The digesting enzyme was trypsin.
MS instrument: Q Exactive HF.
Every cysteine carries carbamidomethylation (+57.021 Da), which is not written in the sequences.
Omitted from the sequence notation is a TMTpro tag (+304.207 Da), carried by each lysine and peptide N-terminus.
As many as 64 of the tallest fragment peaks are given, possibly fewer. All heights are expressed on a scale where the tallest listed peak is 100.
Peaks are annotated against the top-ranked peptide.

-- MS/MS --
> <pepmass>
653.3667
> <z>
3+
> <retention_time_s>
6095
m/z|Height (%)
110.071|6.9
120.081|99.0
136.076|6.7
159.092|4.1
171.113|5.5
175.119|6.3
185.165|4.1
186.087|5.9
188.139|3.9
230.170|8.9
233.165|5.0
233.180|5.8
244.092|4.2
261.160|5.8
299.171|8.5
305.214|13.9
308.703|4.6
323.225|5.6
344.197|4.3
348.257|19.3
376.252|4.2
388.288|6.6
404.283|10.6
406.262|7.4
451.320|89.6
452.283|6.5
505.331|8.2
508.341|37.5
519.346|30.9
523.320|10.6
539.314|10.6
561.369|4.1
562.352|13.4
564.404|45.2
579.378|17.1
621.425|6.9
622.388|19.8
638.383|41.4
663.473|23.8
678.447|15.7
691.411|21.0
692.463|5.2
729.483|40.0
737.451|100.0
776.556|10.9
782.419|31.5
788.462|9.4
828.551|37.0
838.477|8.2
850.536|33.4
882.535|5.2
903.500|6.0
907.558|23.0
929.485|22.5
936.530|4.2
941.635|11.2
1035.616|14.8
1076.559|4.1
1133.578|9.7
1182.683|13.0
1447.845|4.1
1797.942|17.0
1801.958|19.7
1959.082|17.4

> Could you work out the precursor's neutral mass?
1957.078 Da. Working: subtract the proton mass 1.00728 from the m/z, then multiply by 3.

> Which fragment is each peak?
451.32 y1 +K
508.34 y2 +G
621.43 y3 +L
678.45 y4 +G
882.54 y6 +GF
452.28 b1 +F
523.32 b2 +A
622.39 b3 +V
782.42 b4 +C
929.49 b5 +F
1076.56 b6 +F
1133.58 b7 +G
120.08 F immonium
305.21 intact tag

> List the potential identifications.
FAVCFFGFGLGK
P(correct): 99%
Also possible: -